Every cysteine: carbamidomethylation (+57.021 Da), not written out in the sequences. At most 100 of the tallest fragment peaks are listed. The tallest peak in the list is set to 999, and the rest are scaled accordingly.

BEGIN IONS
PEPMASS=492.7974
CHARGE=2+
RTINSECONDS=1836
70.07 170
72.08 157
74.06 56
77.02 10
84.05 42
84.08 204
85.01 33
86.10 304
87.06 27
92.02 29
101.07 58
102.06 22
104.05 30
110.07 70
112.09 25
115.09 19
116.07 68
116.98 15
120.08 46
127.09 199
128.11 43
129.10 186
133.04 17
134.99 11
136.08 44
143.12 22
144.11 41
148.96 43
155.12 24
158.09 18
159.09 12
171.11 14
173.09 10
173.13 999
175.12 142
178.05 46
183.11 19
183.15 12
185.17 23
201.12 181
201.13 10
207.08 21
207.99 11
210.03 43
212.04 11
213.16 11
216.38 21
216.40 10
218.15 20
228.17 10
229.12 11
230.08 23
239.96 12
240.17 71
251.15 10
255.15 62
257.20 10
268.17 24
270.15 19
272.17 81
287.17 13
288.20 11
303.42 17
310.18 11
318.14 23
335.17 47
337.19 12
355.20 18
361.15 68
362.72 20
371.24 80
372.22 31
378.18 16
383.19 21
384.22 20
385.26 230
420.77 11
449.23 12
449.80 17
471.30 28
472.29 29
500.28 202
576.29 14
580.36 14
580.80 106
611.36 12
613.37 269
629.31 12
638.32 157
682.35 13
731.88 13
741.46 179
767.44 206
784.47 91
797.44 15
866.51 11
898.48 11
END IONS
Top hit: TVK(carb)LDLPR
Assignment confidence: 0.85
Close rivals: n/a
Modified residues: carbamylation on K3
Formula: C43H77N13O13
Monoisotopic mass: 983.5764 Da
Matched intensity: 55%
Cleavages seen: 6 of 7
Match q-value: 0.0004
Source protein: Holliday junction branch migration complex subunit RuvB (ruvB, A0A0S4KP81)
Neutral mass: 983.580 Da
Residues whose order the peaks leave open: T1-V2
Fragment matches:
175.12 y1 +R
272.17 y2 +P
385.26 y3 +L
500.28 y4 +D
613.37 y5 +L
784.47 y6 +K(carb)
201.12 b2 +TV
372.22 b3 +K(carb)
158.09 y1-NH3
255.15 y2-NH3
767.44 y6-NH3
384.22 y6-NH3^2
866.51 y7-NH3
183.11 b2-H2O
355.20 b3-NH3
74.06 a1
173.13 a2
229.12 int LD
70.07 Imm-P
72.08 Imm-V
86.10 Imm-L/I
112.09 Imm-R-NH3

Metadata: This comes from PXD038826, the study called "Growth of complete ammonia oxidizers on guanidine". This sample is of Candidatus Nitrospira inopinata origin. The enzyme used for digestion was trypsin. Acquisition details: instrument Q Exactive HF, fragmentation HCD.